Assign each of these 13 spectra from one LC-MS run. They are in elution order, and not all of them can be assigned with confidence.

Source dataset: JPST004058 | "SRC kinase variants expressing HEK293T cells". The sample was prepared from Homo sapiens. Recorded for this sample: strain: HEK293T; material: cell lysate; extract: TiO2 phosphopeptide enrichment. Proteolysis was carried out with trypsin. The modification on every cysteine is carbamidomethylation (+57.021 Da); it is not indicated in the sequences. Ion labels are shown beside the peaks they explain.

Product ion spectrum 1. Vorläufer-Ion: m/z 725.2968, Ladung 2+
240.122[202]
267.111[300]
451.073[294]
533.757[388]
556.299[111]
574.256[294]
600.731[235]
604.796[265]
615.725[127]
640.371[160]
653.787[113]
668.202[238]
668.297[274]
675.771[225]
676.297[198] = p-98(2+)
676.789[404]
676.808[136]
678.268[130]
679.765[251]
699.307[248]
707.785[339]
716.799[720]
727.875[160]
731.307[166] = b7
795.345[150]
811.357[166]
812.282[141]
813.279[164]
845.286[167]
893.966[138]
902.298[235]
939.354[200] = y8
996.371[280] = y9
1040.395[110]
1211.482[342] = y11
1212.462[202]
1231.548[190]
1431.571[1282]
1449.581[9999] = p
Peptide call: THSQGGYGSQGY(+79.97)K
Estimated confidence: 60%
Could also be: THSQGGYGS(+79.97)QGYK, probability 25%; THSQGGY(+79.97)GSQGYK, probability 5%
Protein's organism: Homo sapiens

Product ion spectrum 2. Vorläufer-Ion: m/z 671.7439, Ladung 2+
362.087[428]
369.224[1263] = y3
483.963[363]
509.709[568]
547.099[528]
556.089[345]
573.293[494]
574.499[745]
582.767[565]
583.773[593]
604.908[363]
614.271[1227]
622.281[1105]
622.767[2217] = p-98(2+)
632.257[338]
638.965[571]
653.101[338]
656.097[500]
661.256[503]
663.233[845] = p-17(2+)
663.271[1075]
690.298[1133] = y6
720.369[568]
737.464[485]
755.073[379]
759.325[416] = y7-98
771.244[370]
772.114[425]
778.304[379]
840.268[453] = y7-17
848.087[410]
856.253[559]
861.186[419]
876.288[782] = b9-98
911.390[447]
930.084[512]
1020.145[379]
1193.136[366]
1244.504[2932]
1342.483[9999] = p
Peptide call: SSSSHS(+79.97)PGS(+79.97)PPR
Estimated confidence: 85%
Could also be: anything else, probability 15%
Chemical formula: C47H77N17O25P2; Share of listed intensity explained: 47%; Bond coverage: 2 of 11; Protein's organism: Homo sapiens

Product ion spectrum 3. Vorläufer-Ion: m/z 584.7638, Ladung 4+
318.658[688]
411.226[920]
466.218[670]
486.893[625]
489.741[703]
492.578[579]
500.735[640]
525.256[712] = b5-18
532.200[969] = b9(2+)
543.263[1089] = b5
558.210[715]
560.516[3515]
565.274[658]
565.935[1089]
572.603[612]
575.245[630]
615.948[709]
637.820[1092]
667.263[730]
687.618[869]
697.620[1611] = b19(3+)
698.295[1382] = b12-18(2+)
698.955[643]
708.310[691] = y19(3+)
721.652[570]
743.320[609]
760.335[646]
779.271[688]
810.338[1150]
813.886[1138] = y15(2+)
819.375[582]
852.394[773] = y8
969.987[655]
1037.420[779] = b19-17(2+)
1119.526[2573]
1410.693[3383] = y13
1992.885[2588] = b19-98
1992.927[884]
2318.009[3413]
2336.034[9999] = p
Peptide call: RGSQNS(+79.97)SEHRPPASSTSEDVK
Estimated confidence: 65%
Could also be: RGS(+79.97)QNSSEHRPPASSTSEDVK, probability 20%; anything else, probability 15%
Protein's organism: Homo sapiens

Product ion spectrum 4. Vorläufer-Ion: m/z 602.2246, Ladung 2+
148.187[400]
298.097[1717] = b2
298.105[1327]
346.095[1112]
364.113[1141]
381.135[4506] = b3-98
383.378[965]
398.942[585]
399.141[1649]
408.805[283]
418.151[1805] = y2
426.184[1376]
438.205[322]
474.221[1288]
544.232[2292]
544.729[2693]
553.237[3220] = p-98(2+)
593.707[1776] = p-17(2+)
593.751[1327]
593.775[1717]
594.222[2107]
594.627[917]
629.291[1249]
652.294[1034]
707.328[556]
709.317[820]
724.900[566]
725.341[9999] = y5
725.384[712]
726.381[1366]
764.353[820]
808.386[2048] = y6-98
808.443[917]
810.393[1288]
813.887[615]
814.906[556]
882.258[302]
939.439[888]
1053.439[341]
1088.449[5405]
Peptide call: CHT(+79.97)PPLY(+79.97)R
Estimated confidence: 90%
Chemical formula: C46H72N14O18P2S; Share of listed intensity explained: 39%; Bond coverage: 3 of 7; Protein's organism: Homo sapiens

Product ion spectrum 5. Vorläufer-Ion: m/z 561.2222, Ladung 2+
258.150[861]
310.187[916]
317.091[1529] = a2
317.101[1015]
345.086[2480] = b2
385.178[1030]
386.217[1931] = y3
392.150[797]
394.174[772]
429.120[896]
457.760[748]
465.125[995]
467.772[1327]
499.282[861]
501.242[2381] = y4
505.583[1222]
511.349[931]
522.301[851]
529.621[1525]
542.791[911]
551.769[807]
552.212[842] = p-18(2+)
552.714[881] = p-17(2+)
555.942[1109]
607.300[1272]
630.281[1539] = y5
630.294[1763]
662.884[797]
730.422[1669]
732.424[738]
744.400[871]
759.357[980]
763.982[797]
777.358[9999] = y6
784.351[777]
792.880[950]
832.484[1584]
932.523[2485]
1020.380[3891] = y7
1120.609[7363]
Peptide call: TY(+79.97)FEDNPR
Estimated confidence: 95%
Chemical formula: C46H65N12O19P; Share of listed intensity explained: 39%; Bond coverage: 5 of 7; Protein's organism: Homo sapiens

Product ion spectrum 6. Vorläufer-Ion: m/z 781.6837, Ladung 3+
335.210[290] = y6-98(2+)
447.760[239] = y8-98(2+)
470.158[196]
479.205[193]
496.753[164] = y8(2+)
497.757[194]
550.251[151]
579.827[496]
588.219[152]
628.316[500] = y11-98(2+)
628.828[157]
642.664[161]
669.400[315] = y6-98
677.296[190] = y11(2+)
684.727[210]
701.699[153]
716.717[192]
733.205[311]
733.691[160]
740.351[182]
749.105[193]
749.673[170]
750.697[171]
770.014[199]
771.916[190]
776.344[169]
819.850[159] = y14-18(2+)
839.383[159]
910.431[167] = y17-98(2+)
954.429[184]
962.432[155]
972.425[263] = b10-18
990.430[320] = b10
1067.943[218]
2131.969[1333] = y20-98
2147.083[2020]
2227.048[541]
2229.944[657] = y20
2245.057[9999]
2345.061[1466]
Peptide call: LPQSSSSESSPPS(+79.97)PQPTKVS(+79.97)R
Estimated confidence: 50%
Could also be: LPQSSSSESSPPS(+79.97)PQPT(+79.97)KVSR, probability 35%
Protein's organism: Homo sapiens

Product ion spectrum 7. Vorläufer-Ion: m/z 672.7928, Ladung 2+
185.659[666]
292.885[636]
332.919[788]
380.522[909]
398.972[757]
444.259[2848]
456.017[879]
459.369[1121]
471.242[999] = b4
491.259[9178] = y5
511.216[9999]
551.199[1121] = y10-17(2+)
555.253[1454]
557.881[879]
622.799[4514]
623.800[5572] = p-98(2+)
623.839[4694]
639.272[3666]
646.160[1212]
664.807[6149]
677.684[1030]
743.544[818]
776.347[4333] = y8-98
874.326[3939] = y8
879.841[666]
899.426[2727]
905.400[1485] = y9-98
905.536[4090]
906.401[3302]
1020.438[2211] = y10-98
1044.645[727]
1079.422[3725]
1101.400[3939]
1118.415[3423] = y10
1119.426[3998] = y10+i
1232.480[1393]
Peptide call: LLDESES(+79.97)AASSR
Estimated confidence: 65%
Could also be: LLDES(+79.97)ESAASSR, probability 20%; anything else, probability 15%
Protein's organism: Homo sapiens

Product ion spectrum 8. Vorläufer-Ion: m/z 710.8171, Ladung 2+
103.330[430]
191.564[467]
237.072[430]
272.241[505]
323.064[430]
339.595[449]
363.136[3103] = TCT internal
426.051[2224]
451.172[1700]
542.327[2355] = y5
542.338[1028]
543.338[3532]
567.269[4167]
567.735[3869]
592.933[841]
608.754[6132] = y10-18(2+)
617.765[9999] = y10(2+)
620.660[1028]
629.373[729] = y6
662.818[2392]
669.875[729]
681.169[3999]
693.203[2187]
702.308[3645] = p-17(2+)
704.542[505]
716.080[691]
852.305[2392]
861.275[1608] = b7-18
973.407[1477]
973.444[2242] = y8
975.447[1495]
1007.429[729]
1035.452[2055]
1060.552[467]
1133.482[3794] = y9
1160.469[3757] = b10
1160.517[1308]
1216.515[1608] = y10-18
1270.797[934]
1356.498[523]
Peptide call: SVTCTY(+79.97)SPALNK
Estimated confidence: 95%
Chemical formula: C57H94N15O23PS; Share of listed intensity explained: 48%; Bond coverage: 6 of 11; Protein's organism: Homo sapiens

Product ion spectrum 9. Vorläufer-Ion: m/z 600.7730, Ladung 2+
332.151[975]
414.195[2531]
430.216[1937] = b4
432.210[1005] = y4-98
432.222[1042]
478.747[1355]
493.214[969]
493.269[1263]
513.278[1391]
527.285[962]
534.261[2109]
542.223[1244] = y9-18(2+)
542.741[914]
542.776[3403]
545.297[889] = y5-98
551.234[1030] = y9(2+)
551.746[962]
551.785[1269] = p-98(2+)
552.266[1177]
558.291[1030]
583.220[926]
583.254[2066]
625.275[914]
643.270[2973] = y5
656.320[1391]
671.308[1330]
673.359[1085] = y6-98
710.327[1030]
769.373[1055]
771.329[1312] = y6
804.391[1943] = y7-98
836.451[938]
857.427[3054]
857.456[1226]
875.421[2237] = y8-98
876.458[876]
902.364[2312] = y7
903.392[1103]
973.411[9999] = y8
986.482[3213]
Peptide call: VQAMQISS(+79.97)EK
Estimated confidence: 55%
Could also be: VQAMQIS(+79.97)SEK, probability 45%
Protein's organism: Homo sapiens

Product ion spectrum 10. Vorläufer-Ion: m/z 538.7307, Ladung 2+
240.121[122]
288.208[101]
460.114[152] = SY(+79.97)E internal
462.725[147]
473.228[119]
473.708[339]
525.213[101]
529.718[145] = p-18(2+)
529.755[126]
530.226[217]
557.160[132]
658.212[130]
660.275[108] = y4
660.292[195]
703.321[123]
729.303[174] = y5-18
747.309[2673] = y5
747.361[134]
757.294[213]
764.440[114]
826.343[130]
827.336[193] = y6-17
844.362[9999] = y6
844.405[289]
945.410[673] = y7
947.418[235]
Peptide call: MTPSY(+79.97)EIR
Estimated confidence: 98%
Chemical formula: C43H70N11O17PS; Share of listed intensity explained: 83%; Bond coverage: 4 of 7; Protein's organism: Homo sapiens

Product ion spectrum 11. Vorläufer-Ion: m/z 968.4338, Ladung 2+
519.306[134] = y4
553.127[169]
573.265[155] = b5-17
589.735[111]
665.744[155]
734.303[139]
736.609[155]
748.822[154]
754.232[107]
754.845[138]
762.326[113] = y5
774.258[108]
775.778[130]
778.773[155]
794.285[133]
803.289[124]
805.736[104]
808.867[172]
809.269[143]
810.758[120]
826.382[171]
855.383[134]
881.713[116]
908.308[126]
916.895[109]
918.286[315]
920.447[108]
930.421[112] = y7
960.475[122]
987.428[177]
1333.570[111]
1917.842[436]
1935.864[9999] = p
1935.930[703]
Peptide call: NLQSFGTEEPAY(+79.97)STRR
Estimated confidence: 30%
Could also be: NLQSFGTEEPAYS(+79.97)TRR, probability 15%; NLQSFGTEEPAYST(+79.97)RR, probability 10%; anything else, probability 45%

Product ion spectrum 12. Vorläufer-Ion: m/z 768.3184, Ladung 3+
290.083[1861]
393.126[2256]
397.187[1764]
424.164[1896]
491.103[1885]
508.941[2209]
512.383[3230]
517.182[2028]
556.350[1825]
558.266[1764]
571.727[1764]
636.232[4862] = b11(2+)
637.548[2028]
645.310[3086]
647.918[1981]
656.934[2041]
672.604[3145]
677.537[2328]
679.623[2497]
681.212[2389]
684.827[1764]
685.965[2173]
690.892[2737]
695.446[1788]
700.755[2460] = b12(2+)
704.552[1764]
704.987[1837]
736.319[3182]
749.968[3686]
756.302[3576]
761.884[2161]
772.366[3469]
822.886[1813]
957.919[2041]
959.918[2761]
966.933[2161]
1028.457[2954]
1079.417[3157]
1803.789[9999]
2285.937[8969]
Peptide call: YGAQCTSAHS(+79.97)QEELAEWQK
Estimated confidence: 30%
Could also be: Y(+79.97)GAQCTSAHSQEELAEWQK, probability 15%; YGAQCTS(+79.97)AHSQEELAEWQK, probability 5%; YGAQCT(+79.97)SAHSQEELAEWQK, probability 5%; anything else, probability 45%

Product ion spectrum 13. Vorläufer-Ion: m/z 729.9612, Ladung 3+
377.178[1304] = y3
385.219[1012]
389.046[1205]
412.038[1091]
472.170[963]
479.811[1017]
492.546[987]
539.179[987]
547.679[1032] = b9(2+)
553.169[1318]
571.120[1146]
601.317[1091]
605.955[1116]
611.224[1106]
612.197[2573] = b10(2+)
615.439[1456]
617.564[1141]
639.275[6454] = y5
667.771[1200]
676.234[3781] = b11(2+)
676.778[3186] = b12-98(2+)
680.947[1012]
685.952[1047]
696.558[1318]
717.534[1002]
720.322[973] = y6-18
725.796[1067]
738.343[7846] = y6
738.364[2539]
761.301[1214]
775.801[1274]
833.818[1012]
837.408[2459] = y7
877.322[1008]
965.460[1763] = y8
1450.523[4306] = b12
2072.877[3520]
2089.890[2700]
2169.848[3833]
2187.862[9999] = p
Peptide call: QTRSS(+79.97)GS(+79.97)ETEQVVDFSDR
Estimated confidence: 10%
Could also be: QTRS(+79.97)SGS(+79.97)ETEQVVDFSDR, probability 10%; QTRS(+79.97)S(+79.97)GSETEQVVDFSDR, probability 10%; QTRSSGS(+79.97)ET(+79.97)EQVVDFSDR, probability 10%; anything else, probability 60%